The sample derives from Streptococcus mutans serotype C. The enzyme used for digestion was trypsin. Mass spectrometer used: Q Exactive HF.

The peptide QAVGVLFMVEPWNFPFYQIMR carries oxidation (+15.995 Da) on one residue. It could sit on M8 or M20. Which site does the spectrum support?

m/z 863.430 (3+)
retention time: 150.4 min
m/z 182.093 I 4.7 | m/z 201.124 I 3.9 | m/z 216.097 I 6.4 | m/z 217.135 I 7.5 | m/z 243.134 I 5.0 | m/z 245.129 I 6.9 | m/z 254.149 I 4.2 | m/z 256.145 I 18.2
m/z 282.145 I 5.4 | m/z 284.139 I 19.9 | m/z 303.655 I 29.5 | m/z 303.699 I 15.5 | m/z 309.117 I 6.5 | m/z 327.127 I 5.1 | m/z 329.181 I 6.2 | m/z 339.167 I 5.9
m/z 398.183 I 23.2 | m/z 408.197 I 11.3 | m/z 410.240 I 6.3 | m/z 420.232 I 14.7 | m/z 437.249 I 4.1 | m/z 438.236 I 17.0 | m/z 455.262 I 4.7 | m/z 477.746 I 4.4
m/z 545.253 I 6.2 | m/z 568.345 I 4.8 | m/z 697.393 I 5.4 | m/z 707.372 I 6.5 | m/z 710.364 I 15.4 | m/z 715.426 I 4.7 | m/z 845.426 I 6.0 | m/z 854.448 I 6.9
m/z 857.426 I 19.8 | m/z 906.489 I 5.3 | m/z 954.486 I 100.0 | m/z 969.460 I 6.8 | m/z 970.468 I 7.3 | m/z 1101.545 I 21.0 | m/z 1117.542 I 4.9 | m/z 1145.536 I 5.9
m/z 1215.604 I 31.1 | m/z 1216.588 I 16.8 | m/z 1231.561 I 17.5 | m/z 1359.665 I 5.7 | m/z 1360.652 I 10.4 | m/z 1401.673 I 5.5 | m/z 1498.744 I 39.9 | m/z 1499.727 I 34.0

On the basis of y7 at 954.486, y9 at 1215.604 and y11 at 1498.744, the site that fits is M8, not M20. So it is M8: QAVGVLFM(ox)VEPWNFPFYQIMR.

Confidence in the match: firm
Peak assignments: y7 954.49; y11 1498.74; y9 1215.60; int PWN 398.18; y8 1101.55; int PW 284.14; y6 857.43; int PW-CO 256.15; b5-NH3 438.24; y5 710.36; int LFM(ox) 408.20; int FP-CO 217.14; int FP 245.13; int PWNF 545.25; b8-NH3 845.43; b4-NH3 339.17; y10 1401.67; b3-NH3 282.15; b7-H2O 697.39; b6 568.35; b5 455.26; b7 715.43; b2-H2O 182.09; y7++ 477.75; b5-H2O 437.25